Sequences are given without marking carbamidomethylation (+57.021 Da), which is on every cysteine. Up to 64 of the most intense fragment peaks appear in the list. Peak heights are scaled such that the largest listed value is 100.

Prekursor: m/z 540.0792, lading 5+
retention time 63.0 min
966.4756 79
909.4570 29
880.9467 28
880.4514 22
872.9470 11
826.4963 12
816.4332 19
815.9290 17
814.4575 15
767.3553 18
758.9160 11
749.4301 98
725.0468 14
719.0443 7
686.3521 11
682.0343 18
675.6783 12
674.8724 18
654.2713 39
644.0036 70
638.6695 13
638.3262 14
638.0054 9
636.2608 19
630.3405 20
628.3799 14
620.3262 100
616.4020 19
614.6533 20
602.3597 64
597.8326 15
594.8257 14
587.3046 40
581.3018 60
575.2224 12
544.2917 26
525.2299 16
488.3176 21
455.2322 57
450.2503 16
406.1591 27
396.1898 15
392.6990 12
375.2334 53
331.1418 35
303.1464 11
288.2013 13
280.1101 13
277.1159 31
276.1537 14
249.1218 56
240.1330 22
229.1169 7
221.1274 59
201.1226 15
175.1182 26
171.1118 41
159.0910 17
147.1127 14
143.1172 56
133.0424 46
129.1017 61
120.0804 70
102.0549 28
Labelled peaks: 147.1127: y1, 276.1537: y2, 616.4020: y5, 594.8257: y10++, 630.3405: y11++, 815.9290: y14++, 544.2917: y14+++, 880.4514: y15++, 587.3046: y15+++, 620.3262: y16+++, 644.0036: y17+++, 249.1218: b2, 396.1898: b3, 525.2299: b4, 654.2713: b5, 767.3553: b6, 129.1017: y1-H2O, 636.2608: b5-H2O, 221.1274: a2, 143.1172: int(AV-CO), 171.1118: int(AV), 201.1226: int(VE-CO), 229.1169: int(VE), 277.1159: int(FE), 406.1591: int(FEE), 102.0549: imm(E), 120.0804: imm(F), 816.4332: y14++ 13C, 880.9467: y15++ 13C
Peptide: TFFEELAVEDKQAGEEEKVLKEK (confidence 0.99)
Mods: none
Chemical formula: C120H190N28O42
Precursor mass error: +0.1 ppm
Intensity explained: 52%
Bond coverage: 13 of 22
Protein match: ATP-binding cassette sub-family F member 1 (ABCF1, Q8NE71)
Protein's organism: Homo sapiens
Observed mass: 2695.360 Da
Stretches of unproven order: T1-F2, D10-Q12, G14-K18, V19-K21

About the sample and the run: Sample: Homo sapiens. Protease used: trypsin. Fragmentation by HCD.